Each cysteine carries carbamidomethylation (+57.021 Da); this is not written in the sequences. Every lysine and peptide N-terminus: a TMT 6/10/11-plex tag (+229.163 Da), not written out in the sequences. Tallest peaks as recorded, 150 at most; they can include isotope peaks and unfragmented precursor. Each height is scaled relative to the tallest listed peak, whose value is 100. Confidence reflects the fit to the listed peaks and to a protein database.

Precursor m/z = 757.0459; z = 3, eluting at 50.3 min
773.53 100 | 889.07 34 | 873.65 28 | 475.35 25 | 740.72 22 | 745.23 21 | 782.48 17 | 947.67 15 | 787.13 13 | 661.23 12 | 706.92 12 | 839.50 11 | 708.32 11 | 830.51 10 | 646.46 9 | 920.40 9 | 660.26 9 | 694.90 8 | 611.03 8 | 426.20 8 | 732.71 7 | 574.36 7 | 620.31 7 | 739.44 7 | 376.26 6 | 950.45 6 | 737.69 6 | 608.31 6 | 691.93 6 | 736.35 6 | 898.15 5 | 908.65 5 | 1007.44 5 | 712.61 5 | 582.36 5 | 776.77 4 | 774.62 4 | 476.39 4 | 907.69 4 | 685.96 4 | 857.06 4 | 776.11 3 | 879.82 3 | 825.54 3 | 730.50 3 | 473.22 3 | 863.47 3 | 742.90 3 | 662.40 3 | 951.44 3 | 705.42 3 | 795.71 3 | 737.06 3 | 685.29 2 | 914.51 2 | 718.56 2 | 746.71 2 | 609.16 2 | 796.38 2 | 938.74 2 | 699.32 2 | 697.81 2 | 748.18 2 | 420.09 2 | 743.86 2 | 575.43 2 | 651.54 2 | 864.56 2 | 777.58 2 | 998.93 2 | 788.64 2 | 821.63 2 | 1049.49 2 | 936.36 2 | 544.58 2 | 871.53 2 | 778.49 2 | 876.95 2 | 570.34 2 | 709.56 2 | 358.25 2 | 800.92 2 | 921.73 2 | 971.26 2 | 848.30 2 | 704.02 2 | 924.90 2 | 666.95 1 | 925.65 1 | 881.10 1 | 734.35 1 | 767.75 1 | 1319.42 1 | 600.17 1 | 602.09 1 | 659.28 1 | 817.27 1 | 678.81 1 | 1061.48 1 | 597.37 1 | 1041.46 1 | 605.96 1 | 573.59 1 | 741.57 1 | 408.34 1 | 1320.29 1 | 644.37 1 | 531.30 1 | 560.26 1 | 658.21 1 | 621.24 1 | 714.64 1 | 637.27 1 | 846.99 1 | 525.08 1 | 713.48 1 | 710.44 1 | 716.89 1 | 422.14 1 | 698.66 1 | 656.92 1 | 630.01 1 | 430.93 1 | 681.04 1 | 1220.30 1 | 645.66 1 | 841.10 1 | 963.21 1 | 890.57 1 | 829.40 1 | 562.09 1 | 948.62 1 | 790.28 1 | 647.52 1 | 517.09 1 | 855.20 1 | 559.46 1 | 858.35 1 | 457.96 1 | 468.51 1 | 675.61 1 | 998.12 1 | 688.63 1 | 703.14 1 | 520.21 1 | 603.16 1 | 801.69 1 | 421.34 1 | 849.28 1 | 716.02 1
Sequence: RSS[Phospho]S[Phospho]ELNGVSTTSVVK
ID confidence: tentative
Alternatives: RS[Phospho]S[Phospho]SELNGVSTTSVVK (doubtful); RS[Phospho]SS[Phospho]ELNGVSTTSVVK (doubtful)
Protein: Endophilin-A3 (SH3GL3, Q99963)
Organism: Homo sapiens
Precursor neutral mass: 2268.116 Da
Fragment assignments under the best match: y1 at 376.26, b2 at 473.22, y2 at 475.35, y3 at 574.36, y3 13C at 575.43, b9^2+ at 660.26, y4 at 661.23, y4 13C at 662.40, b10-H2O^2+ at 694.90, b11-H3PO4^2+ at 705.42, b13-H2O^2+ at 839.50, y6 at 863.47, y6 13C at 864.56, b14-H2O^2+ at 889.07, b15^2+ at 947.67, y7 at 950.45

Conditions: organism=Homo sapiens. Experimental condition: strain: HEK293T; material: cells; extract: phosphopeptide enrichment (Fe-NTA); fraction: 5. Proteins were digested with trypsin. Precursors were fragmented using CID; instrument: Orbitrap Fusion Lumos. Low-resolution MS/MS; allow 0.5 m/z on fragment masses.